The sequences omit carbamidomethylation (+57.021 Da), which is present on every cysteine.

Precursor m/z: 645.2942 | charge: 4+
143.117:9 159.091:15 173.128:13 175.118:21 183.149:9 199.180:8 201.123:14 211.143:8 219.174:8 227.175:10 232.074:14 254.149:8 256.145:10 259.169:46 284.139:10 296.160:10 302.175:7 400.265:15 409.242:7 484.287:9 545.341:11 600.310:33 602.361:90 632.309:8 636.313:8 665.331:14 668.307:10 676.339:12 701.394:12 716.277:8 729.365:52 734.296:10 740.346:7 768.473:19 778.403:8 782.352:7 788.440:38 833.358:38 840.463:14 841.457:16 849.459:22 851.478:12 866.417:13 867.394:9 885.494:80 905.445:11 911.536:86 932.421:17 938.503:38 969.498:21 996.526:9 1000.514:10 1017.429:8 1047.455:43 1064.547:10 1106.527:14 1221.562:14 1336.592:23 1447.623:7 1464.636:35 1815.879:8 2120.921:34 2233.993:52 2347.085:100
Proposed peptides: {"ACLISLGYDVENDRQGEAEFNR, carrying a sodium ion in place of a proton (+21.982 Da) at an undetermined site": "40%"}
What each peak is: 175.118 y1 | 232.074 b2 | 636.313 y5 | 668.307 y11++ | 782.352 y13++ | 932.421 y8-H2O | 1106.527 y9 | 1221.562 y10 | 1447.623 y12-NH3 | 1464.636 y12 | 2120.921 y18 | 2233.993 y19 | 2347.085 y20

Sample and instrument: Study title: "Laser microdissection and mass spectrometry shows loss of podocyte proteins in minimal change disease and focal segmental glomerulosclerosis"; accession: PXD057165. Organism: Homo sapiens. The sample: material: kidney glomeruli (laser-microdissected, FFPE biopsy); clinical group: membranous nephropathy. Enzyme: trypsin. Analysis was carried out on Q Exactive.